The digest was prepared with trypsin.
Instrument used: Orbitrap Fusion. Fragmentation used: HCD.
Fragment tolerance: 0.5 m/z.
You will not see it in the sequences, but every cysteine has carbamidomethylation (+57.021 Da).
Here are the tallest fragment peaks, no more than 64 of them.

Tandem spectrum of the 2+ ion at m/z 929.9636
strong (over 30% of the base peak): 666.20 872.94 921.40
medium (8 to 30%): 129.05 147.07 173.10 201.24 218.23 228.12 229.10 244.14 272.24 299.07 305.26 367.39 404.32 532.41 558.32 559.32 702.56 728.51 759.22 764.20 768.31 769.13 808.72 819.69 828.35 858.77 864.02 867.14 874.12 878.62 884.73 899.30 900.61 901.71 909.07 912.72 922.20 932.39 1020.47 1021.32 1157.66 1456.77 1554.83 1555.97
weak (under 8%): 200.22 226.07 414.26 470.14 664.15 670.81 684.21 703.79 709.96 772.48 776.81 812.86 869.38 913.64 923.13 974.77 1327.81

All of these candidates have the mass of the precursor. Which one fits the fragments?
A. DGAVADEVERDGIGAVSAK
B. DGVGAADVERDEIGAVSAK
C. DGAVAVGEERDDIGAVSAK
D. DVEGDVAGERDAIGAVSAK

Best fit: A
The number of matched b and y ions is 18 for A, 12 for B, 16 for C and 11 for D.

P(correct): 99%
Marked peaks:
147.07,y(1)
218.23,y(2)
305.26,y(3)
404.32,y(4)
532.41,y(6)
702.56,y(8)
666.20,y(13) 2+
759.22,y(15) 2+
808.72,y(16) 2+
872.94,y(18) 2+
173.10,b(2)
244.14,b(3)
414.26,b(5)
1157.66,b(11)
1327.81,b(13)
728.51,b(15) 2+
1554.83,b(16)
200.22,y(2)-H2O
201.24,y(2)-NH3
226.07,b(3)-H2O
869.38,b(9)-NH3
921.40,parent-H2O 2+